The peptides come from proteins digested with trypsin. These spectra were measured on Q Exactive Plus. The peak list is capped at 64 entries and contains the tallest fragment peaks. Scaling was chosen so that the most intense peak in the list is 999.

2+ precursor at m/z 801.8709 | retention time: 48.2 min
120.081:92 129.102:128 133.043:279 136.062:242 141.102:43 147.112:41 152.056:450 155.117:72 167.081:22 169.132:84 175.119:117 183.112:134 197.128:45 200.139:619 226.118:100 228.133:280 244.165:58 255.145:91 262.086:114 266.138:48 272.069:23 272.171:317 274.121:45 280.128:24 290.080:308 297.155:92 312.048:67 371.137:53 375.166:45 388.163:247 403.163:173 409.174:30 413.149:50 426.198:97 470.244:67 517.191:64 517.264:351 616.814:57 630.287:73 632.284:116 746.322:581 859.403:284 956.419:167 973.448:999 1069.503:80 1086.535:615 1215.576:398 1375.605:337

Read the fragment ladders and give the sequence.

The uncharged mass of the precursor at m/z 801.8709 (2+) is 1601.727 Da.

From a start of water plus a proton (19.018), the y ions read from the C-terminal end:
y1 175.119: +156.101 = R
y2 272.171: +97.052 = P
y? 632.284: +360.113 = an open gap
y? 746.322: +114.038 = N
y? 859.403: +113.081 = L/I
y? 973.448: +114.045 = N
y? 1086.535: +113.087 = L/I
y? 1215.576: +129.041 = E
y? 1375.605: +160.029 = C(+57.02)
End of the y ladder to MH+: 227.13 = possibly A + R, or L/I + N, or Q + V

b series, read from the N-terminus, starting from a proton (1.007):
b2 228.133: +227.126 = possibly A + R, or L/I + N, or Q + V
b3 388.163: +160.030 = C(+57.02)
b5 630.287: +242.124 = possibly E + L/I, or K + N

Sequence with mass gaps: [227.126]C(cam)ELNLN[360.113]PR. L is written for L/I.

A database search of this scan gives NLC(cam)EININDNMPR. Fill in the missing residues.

Gap 227.126 -> NL (227.127)
Gap 360.113 -> DNM (360.110)
Peptide mass: 1601.729 Da (calculated).

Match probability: 99%
Peaks accounted for: 175.119 = y1, 272.171 = y2, 632.284 = y5, 746.322 = y6, 859.403 = y7, 973.448 = y8, 1086.535 = y9, 1215.576 = y10, 1375.605 = y11, 228.133 = b2, 388.163 = b3, 630.287 = b5, 255.145 = y2-NH3, 956.419 = y8-NH3, 1069.503 = y9-NH3, 371.137 = b3-NH3, 200.139 = a2, 262.086 = internal-C(cam)E-CO, 272.069 = internal-C(cam)E-H2O, 274.121 = internal-LC(cam), 290.080 = internal-C(cam)E, 403.163 = internal-LC(cam)E, 133.043 = imm. C(cam)